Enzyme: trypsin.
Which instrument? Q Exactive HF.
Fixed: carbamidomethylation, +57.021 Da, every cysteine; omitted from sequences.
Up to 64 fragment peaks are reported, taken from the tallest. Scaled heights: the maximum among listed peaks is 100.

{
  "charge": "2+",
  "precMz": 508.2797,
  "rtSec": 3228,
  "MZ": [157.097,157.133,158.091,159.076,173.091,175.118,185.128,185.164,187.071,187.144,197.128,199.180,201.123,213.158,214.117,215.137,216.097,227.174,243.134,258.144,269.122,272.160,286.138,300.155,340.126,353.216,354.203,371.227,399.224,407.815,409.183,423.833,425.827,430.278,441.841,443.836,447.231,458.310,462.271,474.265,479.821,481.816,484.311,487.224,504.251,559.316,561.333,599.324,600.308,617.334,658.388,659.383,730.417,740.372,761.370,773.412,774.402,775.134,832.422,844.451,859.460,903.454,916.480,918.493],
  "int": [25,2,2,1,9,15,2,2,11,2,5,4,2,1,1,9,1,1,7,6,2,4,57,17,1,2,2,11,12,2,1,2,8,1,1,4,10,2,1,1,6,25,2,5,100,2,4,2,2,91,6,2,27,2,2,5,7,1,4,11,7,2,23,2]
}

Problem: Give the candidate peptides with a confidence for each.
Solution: VGEIIGGSQR, probability 90%; or VGELIGGSQR, probability 10%

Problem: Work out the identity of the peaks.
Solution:
y1	175.118
y4	447.231
y5	504.251
y6	617.334
y7	730.417
y8	859.460
y9	916.480
b2	157.097
b3	286.138
b4	399.224
y1-NH3	158.091
y5-NH3	487.224
y6-H2O	599.324
y6-NH3	600.308
a3	258.144
a4	371.227
internal-GE-CO	159.076
internal-GE	187.071
internal-II-CO	199.180
internal-EI-CO	215.137
internal-SQ	216.097
internal-II	227.174
internal-EI	243.134
internal-GEI	300.155

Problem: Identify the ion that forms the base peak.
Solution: mz=504.251; ion=y5; description=the last 5 residues (GGSQR), charge 1+

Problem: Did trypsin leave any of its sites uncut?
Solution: None were missed.

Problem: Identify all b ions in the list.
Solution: b2, b3 and b4.